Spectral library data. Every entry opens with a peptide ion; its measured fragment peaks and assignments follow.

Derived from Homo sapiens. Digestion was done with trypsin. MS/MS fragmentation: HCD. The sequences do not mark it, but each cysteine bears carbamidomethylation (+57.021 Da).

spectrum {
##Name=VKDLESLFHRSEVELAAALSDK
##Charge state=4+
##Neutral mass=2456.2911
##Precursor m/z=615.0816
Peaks
"101.071","4"
"102.055","12" immonium E
"110.072","18" immonium H
"115.087","7" int AA-CO
"120.081","38" immonium F
"129.102","100" y1-H2O
"130.065","4"
"130.086","13" y1-NH3
"136.076","11"
"143.082","7" int AA
"147.113","19" y1
"157.134","10" int LA-CO
"159.091","4"
"173.128","6" int SL-CO
"175.119","8"
"183.149","4"
"185.129","8" int LA
"197.128","4"
"200.140","8"
"201.123","22" int SL
"211.144","4" b2-NH3
"214.119","4" int AAA
"215.139","5" int LE-CO
"226.119","6"
"228.134","3"
"228.170","6" b2
"229.119","8" int DL
"243.133","4" int LE
"244.129","4" y2-H2O
"256.165","3" int LAA
"262.140","14" y2
"274.186","4"
"331.161","4" y3-H2O
"343.199","6" b3
"349.172","29" y3
"462.256","17" y4
"533.293","21" y5
"543.273","3"
"599.400","4"
"604.330","22" y6
"608.297","4"
"657.324","5"
"672.350","5" b6
"675.367","19" y7
"707.374","3"
"721.375","10" b12++
"721.863","13"
"722.352","8"
"738.350","6"
"757.409","3"
"770.909","5" b13++
"771.404","7" b13++ 13C
"778.393","5"
"785.897","5"
"788.454","5" y8
"835.432","17" b14++
"857.422","4"
"877.962","3"
"885.416","6"
"891.967","6" b15++
"892.480","4"
"927.984","4" y17-H2O++
"1085.533","4"
"1214.572","3"
}
Probability correct: 0.99

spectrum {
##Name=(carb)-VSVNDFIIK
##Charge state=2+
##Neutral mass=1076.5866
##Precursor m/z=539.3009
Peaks
"102.055","5"
"115.087","100" a1
"120.081","13" immonium F
"129.102","23" y1-H2O
"130.086","11" y1-NH3
"136.076","8"
"143.082","52" b1
"147.113","21" y1
"155.127","6"
"157.097","13"
"159.113","14" int SV-CO
"169.097","7" int SV-H2O
"174.059","3"
"175.119","2"
"183.113","2"
"185.128","5"
"187.108","15" int SV
"199.180","2" int II-CO
"201.123","7"
"211.144","3"
"212.103","10" b2-H2O
"213.160","2"
"214.118","2" int VN
"218.150","3"
"227.176","3" int II
"228.134","3"
"230.113","12" b2
"240.098","2"
"243.098","2"
"260.197","11" y2
"270.181","14"
"283.176","2"
"301.058","2"
"311.171","6" b3-H2O
"369.250","3"
"373.281","8" y3
"376.187","2" int DFI
"377.145","9" int NDF
"416.178","2" int SVND
"433.243","2"
"481.275","16"
"490.229","7" int NDFI
"498.222","2"
"520.314","2"
"520.349","6" y4
"535.249","3"
"545.234","3"
"563.246","2"
"596.303","8"
"635.375","8" y5
"676.330","5"
"707.818","2"
"709.384","10"
"710.859","7"
"720.428","2"
"749.358","2"
"749.419","38" y6
"808.453","6"
"835.452","3"
"848.488","17" y7
"917.509","2" y8-H2O
"918.496","2" y8-NH3
"920.503","2"
"935.520","65" y8
}
Probability correct: 0.99

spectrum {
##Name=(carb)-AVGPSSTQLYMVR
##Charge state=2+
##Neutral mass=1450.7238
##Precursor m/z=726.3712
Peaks
"101.071","12" immonium Q
"102.055","13"
"115.050","14" b1
"127.087","12"
"145.061","49"
"147.113","12"
"155.081","16"
"155.127","13"
"157.097","14"
"159.076","13"
"173.056","48"
"175.119","33" y1
"176.103","20"
"184.071","10"
"185.092","12"
"214.118","50" b2
"219.109","33"
"228.134","10"
"229.101","11"
"270.154","38"
"271.140","26" b3
"272.124","22" int PSS
"274.103","13"
"274.187","14" y2
"286.140","10"
"287.134","26"
"330.126","14"
"345.140","38"
"353.181","12"
"383.155","13"
"383.238","20"
"405.228","26" y3
"430.228","12" int STQL
"440.213","10"
"454.275","21"
"458.225","24"
"502.179","18"
"554.257","16"
"561.784","42"
"568.291","26" y4
"569.301","13"
"573.251","17"
"591.302","80" y10++
"601.804","12"
"610.809","10" y11-H2O++
"619.814","61" y11++
"669.347","21" y12++
"681.375","20" y5
"709.364","12"
"765.424","18"
"781.382","22"
"809.434","20" y6
"822.445","39"
"894.465","16"
"910.484","27" y7
"940.520","13"
"997.514","25" y8
"1025.506","10"
"1050.554","10"
"1084.544","24" y9
"1122.561","100"
"1165.585","14"
"1181.598","40" y10
"1238.619","32" y11
}
Probability correct: 0.99

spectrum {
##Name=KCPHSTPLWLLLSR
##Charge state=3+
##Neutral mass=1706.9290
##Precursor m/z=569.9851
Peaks
"119.050","7"
"120.081","87"
"120.089","5"
"129.094","7"
"129.103","100"
"130.066","10"
"130.087","5"
"136.076","69"
"137.117","54"
"147.113","6"
"155.071","35"
"158.093","7" y1-NH3
"159.092","56" immonium W
"166.062","9"
"171.077","6"
"173.081","5"
"175.119","25" y1
"183.149","26"
"185.128","24"
"197.129","9"
"199.109","5"
"201.087","5"
"201.125","7"
"202.121","5"
"211.144","10"
"215.139","10"
"226.119","9"
"228.114","6"
"235.119","24"
"240.135","7"
"245.126","9" y2-NH3
"251.152","8"
"257.141","5"
"261.153","5"
"262.151","10" y2
"272.174","6"
"282.182","37"
"284.103","9"
"289.135","8" b2
"293.114","7"
"300.173","11"
"301.129","27"
"372.188","6"
"375.238","31" y3
"389.212","5"
"395.688","6" b7-H2O++
"413.258","7" int LWL
"419.194","6"
"484.243","6"
"488.321","56" y4
"601.405","66" y5
"630.322","8"
"688.333","8"
"711.329","8" b6
"787.485","75" y6
"890.474","29"
"891.463","8"
"900.573","12" y7
"921.473","11" b8
"997.624","31" y8
"1160.364","7"
"1412.746","8"
"1413.197","8"
"1661.534","7"
}
Probability correct: 0.99

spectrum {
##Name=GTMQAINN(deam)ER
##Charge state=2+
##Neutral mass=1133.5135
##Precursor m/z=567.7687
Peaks
"113.072","1"
"131.083","7" a2
"136.077","2"
"141.067","2" b2-H2O
"149.076","11"
"157.098","2"
"159.078","8" b2
"175.120","17" y1
"189.088","5"
"200.105","2" int QA
"205.101","2"
"217.083","8"
"227.086","2"
"230.116","1"
"243.081","4"
"244.114","2"
"260.108","27" int MQ
"268.168","2"
"272.109","16" b3-H2O
"286.155","1" y2-H2O
"290.120","2" b3
"304.164","100" y2
"307.145","7"
"323.137","3"
"331.147","8" int MQA
"339.114","2"
"341.147","2"
"356.139","1"
"361.158","2" int TMQ
"373.186","3"
"400.168","4" b4-H2O
"401.180","4" y3-H2O
"405.765","2"
"410.152","2"
"413.717","1"
"414.208","11" y7-H2O++
"415.724","9"
"419.139","2"
"419.191","17" y3
"436.221","2"
"450.236","5"
"454.180","6"
"471.208","10" b5-H2O
"472.199","2"
"480.220","5" y8-NH3++
"488.734","2" y8++
"489.219","6" b5
"516.207","7" y4-NH3
"532.251","6"
"533.234","39" y4
"629.295","2" y5-NH3
"645.338","9"
"646.321","45" y5
"700.334","3" y6-NH3
"716.370","10"
"717.359","75" y6
"733.391","5"
"827.409","8" y7-H2O
"828.390","19" y7-NH3
"830.441","10"
"844.432","5"
"845.417","29" y7
"917.475","5"
"976.456","12" y8
}
Probability correct: 0.99

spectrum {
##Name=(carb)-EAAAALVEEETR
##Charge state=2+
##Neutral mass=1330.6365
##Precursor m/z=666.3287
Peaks
"102.055","23" immonium E
"114.055","7"
"120.081","9"
"136.076","10"
"143.081","9" int AA
"145.061","18" a1
"155.127","8"
"173.056","56" b1
"175.119","21" y1
"185.127","9" int AL
"199.071","11"
"212.148","22"
"214.119","11" int AAA
"217.082","7"
"227.103","22"
"228.134","6"
"229.082","13"
"242.150","6"
"244.093","100" b2
"259.092","6" int EE
"276.167","12" y2
"287.135","6" a3
"298.103","24"
"303.177","17"
"314.098","7"
"315.130","97" b3
"316.114","13"
"327.175","60"
"340.186","16"
"365.203","14"
"386.167","95" b4
"405.209","8" y3
"422.249","8"
"427.146","27"
"432.143","11"
"432.220","30"
"440.260","64"
"445.157","22"
"455.214","83"
"457.204","71" b5
"464.260","10"
"512.235","12"
"530.245","9"
"531.288","22"
"534.253","14" y4
"558.240","15"
"569.300","9"
"570.290","16" b6
"574.274","6"
"644.372","26"
"648.345","51"
"663.295","45" y5
"762.363","73" y6
"772.432","23"
"793.810","8"
"799.387","6"
"839.387","7"
"875.447","57" y7
"885.515","21"
"946.484","64" y8
"1002.454","6"
"1017.522","50" y9
"1088.560","10" y10
"1159.597","14" y11
}
Probability correct: 0.99